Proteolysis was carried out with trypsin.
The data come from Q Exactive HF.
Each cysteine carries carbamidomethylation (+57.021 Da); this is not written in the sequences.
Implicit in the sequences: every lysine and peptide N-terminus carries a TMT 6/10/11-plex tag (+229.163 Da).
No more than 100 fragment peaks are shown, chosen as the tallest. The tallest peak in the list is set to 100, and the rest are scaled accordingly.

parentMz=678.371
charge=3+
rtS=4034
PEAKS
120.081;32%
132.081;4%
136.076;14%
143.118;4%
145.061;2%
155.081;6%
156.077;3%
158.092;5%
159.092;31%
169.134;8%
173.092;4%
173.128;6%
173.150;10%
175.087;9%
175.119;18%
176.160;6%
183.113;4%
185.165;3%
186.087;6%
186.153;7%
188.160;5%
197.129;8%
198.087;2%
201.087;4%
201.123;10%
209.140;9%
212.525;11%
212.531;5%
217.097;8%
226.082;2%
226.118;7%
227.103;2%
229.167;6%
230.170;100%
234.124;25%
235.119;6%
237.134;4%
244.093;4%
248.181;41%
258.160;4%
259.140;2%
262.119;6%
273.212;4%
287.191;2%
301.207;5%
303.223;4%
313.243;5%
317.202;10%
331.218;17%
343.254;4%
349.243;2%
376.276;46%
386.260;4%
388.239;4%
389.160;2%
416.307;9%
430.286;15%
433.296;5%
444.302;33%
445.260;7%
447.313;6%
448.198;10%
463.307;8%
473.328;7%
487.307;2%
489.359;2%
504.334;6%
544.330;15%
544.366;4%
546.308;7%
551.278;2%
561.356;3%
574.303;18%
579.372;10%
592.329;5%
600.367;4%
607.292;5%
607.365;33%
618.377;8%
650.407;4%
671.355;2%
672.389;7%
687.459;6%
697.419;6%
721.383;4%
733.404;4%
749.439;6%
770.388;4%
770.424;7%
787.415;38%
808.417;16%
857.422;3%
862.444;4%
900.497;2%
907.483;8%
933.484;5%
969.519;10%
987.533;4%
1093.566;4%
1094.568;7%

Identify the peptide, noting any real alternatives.
SLNQDISLAEDNQK (confidence 0.99)

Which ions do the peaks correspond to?
376.276 (y1) | 504.334 (y2) | 618.377 (y3) | 733.404 (y4) | 862.444 (y5) | 933.484 (y6) | 317.202 (b1) | 430.286 (b2) | 544.330 (b3) | 672.389 (b4) | 787.415 (b5) | 900.497 (b6) | 987.533 (b7) | 487.307 (y2-NH3) | 600.367 (y3-H2O) | 770.388 (b5-NH3) | 969.519 (b7-H2O) | 230.170 (cleaved tag)

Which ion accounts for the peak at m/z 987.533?
The peak at m/z 987.533 is b7: the first 7 residues (SLNQDIS), charge 1+.

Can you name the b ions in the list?
b1, b2, b3, b4, b5, b6 and b7.